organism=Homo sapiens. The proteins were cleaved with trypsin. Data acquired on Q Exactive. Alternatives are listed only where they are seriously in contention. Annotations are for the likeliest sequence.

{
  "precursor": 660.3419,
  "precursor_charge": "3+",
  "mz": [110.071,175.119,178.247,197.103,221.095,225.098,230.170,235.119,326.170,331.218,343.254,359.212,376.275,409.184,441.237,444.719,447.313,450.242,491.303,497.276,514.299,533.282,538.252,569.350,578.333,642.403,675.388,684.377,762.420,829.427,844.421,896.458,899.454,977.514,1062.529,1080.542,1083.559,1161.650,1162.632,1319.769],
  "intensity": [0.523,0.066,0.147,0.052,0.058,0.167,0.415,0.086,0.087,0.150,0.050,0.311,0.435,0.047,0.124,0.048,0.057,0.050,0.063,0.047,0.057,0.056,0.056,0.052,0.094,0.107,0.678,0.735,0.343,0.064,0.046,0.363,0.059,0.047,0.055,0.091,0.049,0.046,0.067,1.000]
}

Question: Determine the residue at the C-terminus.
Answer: Residue: lysine (K).

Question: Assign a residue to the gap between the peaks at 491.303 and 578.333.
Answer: Delta = 87.030; match: serine (S) (residue mass 87.032).

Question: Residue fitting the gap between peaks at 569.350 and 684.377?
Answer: The step is 115.027; aspartate (D) has residue mass 115.027 and matches it.

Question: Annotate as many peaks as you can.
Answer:
110.07 Imm-H
197.10 int(SH-CO)
225.10 int(SH)
230.17 intact tag
326.17 int(PLD)
331.22 a1
359.21 b1
376.28 y1
409.18 int(PSHS)
441.24 y6-H2O(2+)
450.24 y6(2+)
491.30 y2
533.28 y8-H2O(2+)
538.25 int(PLDPD)
569.35 b3
578.33 y3
675.39 y4
684.38 b4
762.42 y5
896.46 b6
1062.53 b8-H2O
1080.54 b8
1083.56 y8

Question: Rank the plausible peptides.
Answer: (tmt)-EPLDPDPSHSPSDK(tmt) (99%)

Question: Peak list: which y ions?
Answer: y1, y2, y3, y4, y5, y6 and y8.

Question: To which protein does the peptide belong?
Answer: Torsin-1A-interacting protein 2 (TOR1AIP2, Q8NFQ8), residues 111 to 124.